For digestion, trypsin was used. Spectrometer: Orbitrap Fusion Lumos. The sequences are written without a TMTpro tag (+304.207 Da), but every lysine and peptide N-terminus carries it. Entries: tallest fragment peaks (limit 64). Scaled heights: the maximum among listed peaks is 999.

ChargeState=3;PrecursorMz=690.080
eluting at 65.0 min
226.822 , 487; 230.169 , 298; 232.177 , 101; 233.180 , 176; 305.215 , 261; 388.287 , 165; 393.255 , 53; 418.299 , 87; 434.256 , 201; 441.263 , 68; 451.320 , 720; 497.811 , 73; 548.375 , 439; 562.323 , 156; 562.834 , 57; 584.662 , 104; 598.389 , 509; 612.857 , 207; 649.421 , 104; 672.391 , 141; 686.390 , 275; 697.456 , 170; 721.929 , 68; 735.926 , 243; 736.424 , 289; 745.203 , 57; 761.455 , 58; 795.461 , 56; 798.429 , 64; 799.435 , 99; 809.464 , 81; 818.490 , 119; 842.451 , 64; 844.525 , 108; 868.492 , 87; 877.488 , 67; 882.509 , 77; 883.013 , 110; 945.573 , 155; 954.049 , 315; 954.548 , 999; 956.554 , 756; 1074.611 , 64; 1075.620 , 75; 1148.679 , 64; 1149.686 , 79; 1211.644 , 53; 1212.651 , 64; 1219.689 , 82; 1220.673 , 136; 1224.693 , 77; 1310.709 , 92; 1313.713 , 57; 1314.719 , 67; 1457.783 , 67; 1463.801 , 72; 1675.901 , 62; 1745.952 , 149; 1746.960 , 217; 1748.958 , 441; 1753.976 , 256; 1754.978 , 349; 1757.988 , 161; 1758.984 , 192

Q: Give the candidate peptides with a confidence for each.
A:
* EQKETFVFK - near certain, 99%

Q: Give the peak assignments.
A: 451.320 [y1], 598.389 [y2], 697.456 [y3], 844.525 [y4], 945.573 [y5], 1074.611 [y6], 434.256 [b1], 497.811 [b3++], 612.857 [b5++], 686.390 [b6++], 735.926 [b7++], 809.464 [b8++], 305.215 [cleaved tag], 736.424 [b7++ isotope], 1075.620 [y6 isotope]

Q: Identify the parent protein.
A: Aminopeptidase N (pepN, Q6MK88), residues 516 to 524.

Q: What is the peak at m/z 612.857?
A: The ion b5++ accounts for m/z 612.857: the first 5 residues (EQKET), charge 2+.